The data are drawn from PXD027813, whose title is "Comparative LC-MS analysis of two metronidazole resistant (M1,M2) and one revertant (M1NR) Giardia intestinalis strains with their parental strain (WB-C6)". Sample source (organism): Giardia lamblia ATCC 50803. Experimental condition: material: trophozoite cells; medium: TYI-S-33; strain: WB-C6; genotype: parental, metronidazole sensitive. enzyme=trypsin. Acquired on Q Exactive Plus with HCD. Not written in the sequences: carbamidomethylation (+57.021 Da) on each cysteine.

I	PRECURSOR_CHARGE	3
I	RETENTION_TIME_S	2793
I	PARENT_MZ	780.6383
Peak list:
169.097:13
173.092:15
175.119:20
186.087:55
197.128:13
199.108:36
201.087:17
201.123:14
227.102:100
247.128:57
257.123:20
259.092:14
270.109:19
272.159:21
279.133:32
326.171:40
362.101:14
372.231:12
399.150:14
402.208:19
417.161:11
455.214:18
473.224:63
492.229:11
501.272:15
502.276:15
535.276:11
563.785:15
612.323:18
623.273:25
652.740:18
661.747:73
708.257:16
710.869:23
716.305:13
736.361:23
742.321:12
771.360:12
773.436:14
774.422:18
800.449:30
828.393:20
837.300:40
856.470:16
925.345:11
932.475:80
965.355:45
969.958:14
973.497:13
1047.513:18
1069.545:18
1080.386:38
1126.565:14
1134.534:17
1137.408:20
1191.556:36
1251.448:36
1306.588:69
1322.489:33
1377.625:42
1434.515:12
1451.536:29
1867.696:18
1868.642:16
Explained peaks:
ion	m/z
y2 +VE	247.128
y4 +PE	473.224
b6	708.257
b7 +E	837.300
b8 +Q	965.355
b9 +D	1080.386
b10 +G	1137.408
b11 +N	1251.448
b12 +A	1322.489
b12^2+	661.747
b13 +E	1451.536
b17	1867.696
y4-H2O	455.214
b12-H2O^2+	652.740
b13-NH3	1434.515
b17-H2O^2+	925.345
PEV internal	326.171
EGTE internal	417.161
Ranked matches: {"[Gln->pyro-Glu]-QTENHDEQDGNAEGTEEPEVE": 0.99}
Mods: cyclisation to pyroglutamate on the N-terminus; Chemical formula: C92H134N26O46; Calculated monoisotopic mass: 2338.8946 Da; Precursor mass error: -0.6 ppm; Backbone bonds with an ion: 10 of 20; Source protein: Uncharacterized protein (GL50803_009780, A8BFU4); Location: 229-249